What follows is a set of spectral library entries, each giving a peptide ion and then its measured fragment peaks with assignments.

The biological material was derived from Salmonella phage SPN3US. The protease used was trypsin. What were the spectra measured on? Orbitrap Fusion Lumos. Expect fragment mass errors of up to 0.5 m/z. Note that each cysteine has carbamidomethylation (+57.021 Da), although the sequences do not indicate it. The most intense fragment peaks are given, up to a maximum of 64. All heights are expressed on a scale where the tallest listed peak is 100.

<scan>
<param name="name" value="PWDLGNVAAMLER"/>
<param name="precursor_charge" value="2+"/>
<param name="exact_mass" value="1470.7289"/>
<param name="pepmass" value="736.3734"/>
<x>120.20 125.28 129.17 130.20 136.22 147.17 159.10 169.17 175.18 182.22 183.23 185.22 201.30 210.27 226.33 227.25 229.16 233.27 244.16 256.24 261.20 267.19 284.22 293.19 315.35 326.27 338.35 350.26 351.21 366.29 374.33 399.22 400.25 417.31 463.32 464.31 484.32 487.39 512.39 521.35 548.34 619.38 620.44 623.34 638.30 672.36 690.38 691.32 708.39 718.42 719.38 727.50 733.53 739.42 789.50 852.48 903.50 951.57 960.54 961.49 1009.54 1073.55 1106.64 1188.59</x>
<rel_int>39 26 26 15 21 17 23 14 31 22 16 15 14 14 16 14 13 18 24 58 32 25 58 15 21 13 31 33 15 40 20 100 13 13 20 13 16 13 16 16 12 25 15 13 13 24 65 14 12 28 21 19 16 19 29 17 27 17 83 13 15 42 21 80</rel_int>
<ann>"" "" "" "" "" "" "Imm-W" "" "y1" "" "" "" "" "" "" "" "" "" "" "a2" "" "" "b2" "" "" "" "" "" "" "" "" "b3" "" "y3" "" "" "a4" "" "b4" "" "y4" "y5" "" "" "" "y6-H2O" "y6" "y6 13C" "" "" "" "precursor-H2O++" "" "" "y7" "" "y8" "" "y9" "y9 13C" "" "y10" "" "y11"</ann>
</scan>
Match confidence: 99%